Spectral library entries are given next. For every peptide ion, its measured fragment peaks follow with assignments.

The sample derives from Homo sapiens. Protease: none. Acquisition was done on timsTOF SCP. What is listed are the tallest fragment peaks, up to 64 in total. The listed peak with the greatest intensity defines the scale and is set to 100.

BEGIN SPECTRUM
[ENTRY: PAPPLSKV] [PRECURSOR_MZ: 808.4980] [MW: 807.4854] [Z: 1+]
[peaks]
280.168,1
294.150,1
310.151,1
333.152,1
333.221,1 <y3>
335.173,2
363.209,3 <b4>
379.229,2 <internal-APPL>
404.167,2
408.138,1
408.179,1
414.201,1
426.275,1 <internal-PLSK>
440.217,1
444.240,1
453.154,1
453.220,1
458.278,1 <b5-H2O>
460.260,3
462.186,1
474.193,1
476.286,8 <b5>
479.239,2
487.289,2
500.210,2
517.205,1
523.324,11 <internal-PPLSK>
543.352,2 <y5>
563.323,5 <b6>
565.331,1
589.223,2
622.393,4 <y6-H2O>
623.386,1 <y6-NH3>
639.142,1
640.404,100 <y6>
646.167,2
649.330,1
653.259,1
659.281,3
659.428,1
675.261,2
679.231,3
688.165,2
690.201,1
691.412,8 <b7>
703.311,1
711.431,7 <y7>
716.387,1
723.378,1
725.336,1
727.295,1
738.328,1
744.424,1
749.382,2
765.430,3
780.348,4
781.412,3
790.358,4
791.316,11
791.413,2
792.405,7
810.366,11
810.458,20
810.575,2
END SPECTRUM
Assignment confidence: confident, 99%

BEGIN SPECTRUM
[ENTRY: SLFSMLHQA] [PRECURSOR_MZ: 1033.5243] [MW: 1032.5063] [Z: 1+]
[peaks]
251.155,5 <internal-LH>
261.158,5 <internal-LF>
266.129,17 <internal-HQ>
320.138,13
348.140,7 <internal-FSM-H2O>
348.197,13 <b3>
349.196,6 <b3 isotope>
351.204,7
355.177,100 <y3>
362.184,6
366.153,7 <internal-FSM>
379.216,4
382.194,8 <internal-MLH>
386.211,6
389.219,10
399.213,6
401.186,8
416.256,6
417.219,42 <b4-H2O>
434.206,5
435.224,52 <b4>
441.239,15
451.241,10
461.224,6
468.257,32 <y4>
469.230,8 <internal-SMLH>
470.220,26
485.268,12
490.268,21
510.258,5
520.264,19
521.256,10
530.243,22
532.280,6
538.271,15 <a5>
548.256,35 <b5-H2O>
566.264,36 <b5>
583.284,8
588.297,7
597.283,7
599.294,17 <y5>
616.301,33
631.324,4
633.317,14
640.293,11
643.329,10
651.352,18 <a6>
669.329,6
679.347,25 <b6>
686.331,21 <y6>
704.445,7
770.271,5
771.392,25
788.413,63 <a7>
798.400,24 <b7-H2O>
816.410,56 <b7>
833.427,43
899.449,4
916.492,15
927.467,7
944.465,12 <b8>
962.505,5
1015.516,6 <p-H2O>
1016.495,19 <p-NH3>
END SPECTRUM
Assignment confidence: confident, 99%

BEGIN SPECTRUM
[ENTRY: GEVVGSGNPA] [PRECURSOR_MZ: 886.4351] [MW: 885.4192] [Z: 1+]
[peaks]
229.121,4 <internal-EV>
265.130,4
286.141,6 <b3>
301.156,5 <y3>
316.127,8 <internal-GSGN>
336.113,5
338.136,4
366.132,4
385.212,7 <b4>
387.219,4
396.149,5
415.196,7
425.228,4
427.160,4
442.240,4 <b5>
444.206,6
454.241,4
457.172,4
464.173,4
469.237,9
470.146,4
501.270,7 <a6>
502.226,40 <y6>
514.261,6
527.254,9
529.267,23 <b6>
537.272,8
539.278,4
556.300,4
567.229,6
568.273,8 <b7-H2O>
583.277,9 <y7-H2O>
584.234,4
584.311,16
586.289,15 <b7>
593.238,4
601.289,52 <y7>
611.316,3
637.294,17
639.307,5
655.179,4
655.312,29
659.270,8
665.280,8
672.331,27 <a8>
682.296,50 <b8-H2O>
695.322,4
700.326,100 <b8>
716.334,3
752.324,4
769.392,7 <a9>
770.342,5
771.291,4
779.369,10 <b9-H2O>
791.403,5
797.368,14 <b9>
800.347,5
841.434,7
842.277,6
851.401,7
858.413,10
868.404,17 <p-H2O>
869.309,7
871.345,7
END SPECTRUM
Assignment confidence: confident, 99%

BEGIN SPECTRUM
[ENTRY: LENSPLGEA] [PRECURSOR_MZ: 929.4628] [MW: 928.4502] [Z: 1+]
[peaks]
380.192,4
389.205,7 <y4>
395.191,6
397.210,15 <internal-PLGE>
426.199,6 <b4-H2O>
444.211,24 <b4>
453.276,5
468.247,10 <y5-H2O>
479.221,5
483.263,4
486.261,100 <y5>
513.273,5 <a5>
524.245,22 <b5-NH3>
526.086,4
528.262,4
529.333,4
541.271,14 <b5>
544.223,4
552.231,6
570.284,7
573.298,10 <y6>
575.299,4
582.291,4
585.253,4
587.195,4
596.266,5
597.328,4
598.284,9
614.298,4
621.332,4
626.353,10 <a6>
629.330,4
636.330,6 <b6-H2O>
637.320,11 <b6-NH3>
640.304,7
654.343,27 <b6>
669.324,4 <y7-H2O>
674.334,4
681.339,5
685.391,4
687.335,24 <y7>
693.367,14 <b7-H2O>
707.346,4
711.373,18 <b7>
726.374,7
740.353,4
743.438,4
779.272,4
781.365,4
796.410,4
804.378,4
812.418,10 <a8>
816.387,4 <y8>
822.399,10 <b8-H2O>
823.388,32 <b8-NH3>
840.419,34 <b8>
841.405,10
847.428,5
853.124,5
882.462,6
892.426,4
894.448,6
902.469,4
911.449,24 <p-H2O>
END SPECTRUM
Assignment confidence: confident, 99%